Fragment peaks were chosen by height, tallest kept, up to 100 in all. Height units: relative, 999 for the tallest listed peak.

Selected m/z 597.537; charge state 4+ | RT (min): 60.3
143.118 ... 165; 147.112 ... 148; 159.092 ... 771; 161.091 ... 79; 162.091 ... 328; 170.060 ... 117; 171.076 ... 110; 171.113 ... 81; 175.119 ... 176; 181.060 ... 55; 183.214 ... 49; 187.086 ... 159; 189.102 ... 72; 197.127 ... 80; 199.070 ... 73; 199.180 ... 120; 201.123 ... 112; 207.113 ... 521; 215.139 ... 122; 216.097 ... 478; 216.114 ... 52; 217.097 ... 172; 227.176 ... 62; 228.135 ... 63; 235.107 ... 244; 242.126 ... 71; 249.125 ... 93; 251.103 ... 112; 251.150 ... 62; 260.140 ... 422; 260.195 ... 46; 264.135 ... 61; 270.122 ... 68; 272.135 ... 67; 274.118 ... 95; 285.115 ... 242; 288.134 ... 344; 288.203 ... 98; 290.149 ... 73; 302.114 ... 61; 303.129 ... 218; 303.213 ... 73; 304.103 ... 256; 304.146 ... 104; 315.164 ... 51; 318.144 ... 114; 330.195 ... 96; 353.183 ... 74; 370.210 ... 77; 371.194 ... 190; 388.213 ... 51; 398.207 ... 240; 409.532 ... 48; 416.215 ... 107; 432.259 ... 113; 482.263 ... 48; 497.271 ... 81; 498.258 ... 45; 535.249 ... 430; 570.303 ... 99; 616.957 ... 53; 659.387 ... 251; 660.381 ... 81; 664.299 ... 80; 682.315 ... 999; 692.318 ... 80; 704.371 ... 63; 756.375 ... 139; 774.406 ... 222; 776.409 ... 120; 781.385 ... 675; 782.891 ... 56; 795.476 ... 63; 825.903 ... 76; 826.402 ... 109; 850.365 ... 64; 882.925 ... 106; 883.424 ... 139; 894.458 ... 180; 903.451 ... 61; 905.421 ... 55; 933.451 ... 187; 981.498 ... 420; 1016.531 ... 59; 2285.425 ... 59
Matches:
1) FSTWTNSEFRDLEDGGLERK (near certain, 99%)
Bonds covered: 11 of 19 | Protein match: Epoxide hydrolase 1 (EPHX1, A0A3Q1M9R4) | Neutral mass: 2386.119 Da
Peak assignments:
m/z 159.092: W immonium
m/z 207.113: a2
m/z 659.387: y6
m/z 235.107: b2
m/z 774.406: y7
m/z 303.129: TNS internal
m/z 933.451: y16²⁺
m/z 217.097: b2-H2O
m/z 147.112: y1
m/z 883.424: y15²⁺ M+1
m/z 318.144: b3-H2O
m/z 432.259: y3
m/z 826.402: y14²⁺ M+1
m/z 882.925: y15²⁺
m/z 330.195: y6²⁺
m/z 825.903: y14²⁺
m/z 303.213: y2
m/z 228.135: GGL internal
m/z 903.451: y8
m/z 1016.531: y9

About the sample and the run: Sample organism: Bos taurus. Sample details: material: anterior pituitary; time: 21 weeks of age. Cleaved with trypsin. Mass spectrometer Q Exactive HF, fragmentation HCD.